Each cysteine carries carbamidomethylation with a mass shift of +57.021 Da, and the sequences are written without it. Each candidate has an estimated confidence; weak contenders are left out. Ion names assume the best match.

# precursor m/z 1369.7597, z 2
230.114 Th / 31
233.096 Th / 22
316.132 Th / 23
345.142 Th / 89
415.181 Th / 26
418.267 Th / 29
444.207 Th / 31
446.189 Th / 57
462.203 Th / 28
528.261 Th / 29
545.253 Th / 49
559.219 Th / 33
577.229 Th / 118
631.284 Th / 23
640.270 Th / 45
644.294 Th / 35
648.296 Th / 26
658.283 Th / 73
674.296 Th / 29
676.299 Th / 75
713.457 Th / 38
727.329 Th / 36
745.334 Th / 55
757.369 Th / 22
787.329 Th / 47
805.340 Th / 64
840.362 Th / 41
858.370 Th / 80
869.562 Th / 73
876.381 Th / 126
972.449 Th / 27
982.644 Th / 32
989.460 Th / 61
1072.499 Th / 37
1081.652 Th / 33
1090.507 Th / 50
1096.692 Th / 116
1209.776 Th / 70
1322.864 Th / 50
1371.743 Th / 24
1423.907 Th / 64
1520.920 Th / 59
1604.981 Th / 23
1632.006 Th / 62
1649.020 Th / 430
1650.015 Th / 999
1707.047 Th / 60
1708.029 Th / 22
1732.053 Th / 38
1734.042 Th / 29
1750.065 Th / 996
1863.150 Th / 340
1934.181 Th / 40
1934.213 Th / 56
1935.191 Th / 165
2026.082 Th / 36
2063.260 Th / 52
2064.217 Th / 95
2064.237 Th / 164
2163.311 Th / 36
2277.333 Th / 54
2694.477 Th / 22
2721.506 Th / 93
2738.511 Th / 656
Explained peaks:
| m/z | ion |
|---|---|
| 230.114 | internal TQ |
| 233.096 | b2 |
| 316.132 | b3-H2O |
| 345.142 | internal TQD |
| 415.181 | internal DVEA |
| 418.267 | y4 |
| 446.189 | internal TTQD |
| 462.203 | b4 |
| 559.219 | b5-H2O |
| 577.229 | b5 |
| 658.283 | b6-H2O |
| 676.299 | b6 |
| 713.457 | y7 |
| 787.329 | b7-H2O |
| 805.340 | b7 |
| 858.370 | b8-H2O |
| 869.562 | y8 |
| 876.381 | b8 |
| 972.449 | b9-NH3 |
| 982.644 | y9 |
| 989.460 | b9 |
| 1072.499 | b10-H2O |
| 1081.652 | y20^2 |
| 1090.507 | b10 |
| 1096.692 | y10 |
| 1209.776 | y11 |
| 1322.864 | y12 |
| 1423.907 | y13 |
| 1632.006 | y15-NH3 |
| 1649.020 | y15 |
| 1732.053 | y16-H2O |
| 1750.065 | y16 |
| 1863.150 | y17 |
| 1934.181 | y18 |
| 2026.082 | b18 |
| 2277.333 | y21 |
| 2738.511 | parent |
Interpretation: MTTQDVEAITPQTLINIRPVVASIK - 0.99
Chemical formula: C120H208N32O38S | Calculated mass: 2737.5048 Da | Precursor mass error: +0.0 ppm | Bonds covered: 16 of 24 | Residues the ladder does not order: M1-T2, T3-Q4, P11-Q12, P19-V21, A22-K25

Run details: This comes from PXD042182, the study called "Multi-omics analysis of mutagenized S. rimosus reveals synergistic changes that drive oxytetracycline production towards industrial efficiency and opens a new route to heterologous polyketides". Sample organism: Streptomyces rimosus subsp. rimosus. Sample conditions: material: cells. The enzyme used for digestion was trypsin. Mass spectrometer used: Q Exactive HF. Multiply charged fragments may be listed at their singly charged m/z, since the data were charge-deconvoluted.